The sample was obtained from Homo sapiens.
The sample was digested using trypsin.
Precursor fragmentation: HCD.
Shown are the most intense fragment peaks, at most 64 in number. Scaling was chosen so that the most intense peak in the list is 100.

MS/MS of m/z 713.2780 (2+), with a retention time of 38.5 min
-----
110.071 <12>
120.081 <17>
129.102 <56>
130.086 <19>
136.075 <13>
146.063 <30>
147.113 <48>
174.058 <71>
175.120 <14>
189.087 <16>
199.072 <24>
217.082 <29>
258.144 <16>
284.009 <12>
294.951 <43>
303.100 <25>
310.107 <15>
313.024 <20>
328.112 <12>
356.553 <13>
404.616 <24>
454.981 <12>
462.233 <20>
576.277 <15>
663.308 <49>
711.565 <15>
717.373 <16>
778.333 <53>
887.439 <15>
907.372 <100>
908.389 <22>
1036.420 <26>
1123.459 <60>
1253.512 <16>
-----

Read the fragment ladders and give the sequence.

Precursor m/z = 713.2780, charge = 2+, neutral mass = 1424.541 Da.

y series | from C-terminus | start H2O + H+ (19.018):
y1 147.113: +128.095 = K
y3 462.233: +315.120 = a gap that could be E + W
y4 576.277: +114.044 = N
y5 663.308: +87.031 = S
y6 778.333: +115.025 = D
y7 907.372: +129.039 = E
y8 1036.420: +129.048 = E
y9 1123.459: +87.039 = S
Last y -> MH+ (whole peptide): 302.09 = an unassigned stretch

b series, read from the N-terminus, beginning at a proton (1.007):
b1 174.058: +173.051 = M with the terminal +42.01
b2 303.100: +129.042 = E

Sequence with mass gaps: (+42.01)-MESEEDSN<gap 315.120>K.

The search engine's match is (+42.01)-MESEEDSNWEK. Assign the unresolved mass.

- WE: calculated 315.122, observed 315.120
Total: 1424.540 Da calculated, 1424.541 Da from the precursor.

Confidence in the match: almost certain
Fragment matches: 907.372 -> y7; 174.058 -> b1; 1123.459 -> y9; 129.102 -> y1-H2O; 778.333 -> y6; 663.308 -> y5; 147.113 -> y1; 146.063 -> a1; 217.082 -> int ES; 1036.420 -> y8; 303.100 -> b2; 199.072 -> int ES-H2O; 462.233 -> y3; 130.086 -> y1-NH3; 189.087 -> int ES-CO; 258.144 -> y2-H2O; 576.277 -> y4